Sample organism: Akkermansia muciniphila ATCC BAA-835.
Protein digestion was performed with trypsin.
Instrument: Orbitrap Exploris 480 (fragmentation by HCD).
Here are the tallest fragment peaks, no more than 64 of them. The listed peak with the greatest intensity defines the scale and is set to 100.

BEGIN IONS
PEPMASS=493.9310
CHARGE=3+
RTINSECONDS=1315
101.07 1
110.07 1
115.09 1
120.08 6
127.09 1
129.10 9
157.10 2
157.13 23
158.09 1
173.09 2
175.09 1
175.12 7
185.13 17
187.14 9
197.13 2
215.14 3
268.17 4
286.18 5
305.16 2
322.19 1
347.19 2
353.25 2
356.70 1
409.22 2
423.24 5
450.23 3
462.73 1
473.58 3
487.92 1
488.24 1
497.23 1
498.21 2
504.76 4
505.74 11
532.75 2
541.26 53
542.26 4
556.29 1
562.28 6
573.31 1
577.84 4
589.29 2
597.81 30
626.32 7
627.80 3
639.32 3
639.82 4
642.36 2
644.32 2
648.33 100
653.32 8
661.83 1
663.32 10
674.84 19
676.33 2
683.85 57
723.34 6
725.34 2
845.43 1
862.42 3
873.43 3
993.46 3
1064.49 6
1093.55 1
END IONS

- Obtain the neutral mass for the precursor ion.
  Multiplying (m/z − 1.00728) by 3 gives a neutral mass of 1478.771 Da.

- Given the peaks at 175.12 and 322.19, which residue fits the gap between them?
  Spacing 147.07 -> phenylalanine (F), residue mass 147.07.

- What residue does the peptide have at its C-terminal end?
  Arginine, written R.

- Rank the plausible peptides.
  #1 LATLAMRGNETFR (confidence 99%)

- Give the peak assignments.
  175.12 [y1] | 322.19 [y2] | 423.24 [y3] | 723.34 [y6] | 505.74 [y8^2] | 541.26 [y9^2] | 597.81 [y10^2] | 648.33 [y11^2] | 683.85 [y12^2] | 185.13 [b2] | 286.18 [b3] | 158.09 [y1-NH3] | 305.16 [y2-NH3] | 862.42 [y7-NH3] | 993.46 [y8-NH3] | 497.23 [y8-NH3^2] | 1064.49 [y9-NH3] | 532.75 [y9-NH3^2] | 589.29 [y10-NH3^2] | 639.32 [y11-H2O^2] | 639.82 [y11-NH3^2] | 674.84 [y12-H2O^2] | 268.17 [b3-H2O] | 157.13 [a2] | 487.92 [precursor-H2O^3] | 173.09 [AT internal] | 187.14 [TL-CO internal] | 197.13 [TL-H2O internal] | 215.14 [TL internal] | 120.08 [imm(F)]

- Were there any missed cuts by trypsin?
  The count is 1, after R7.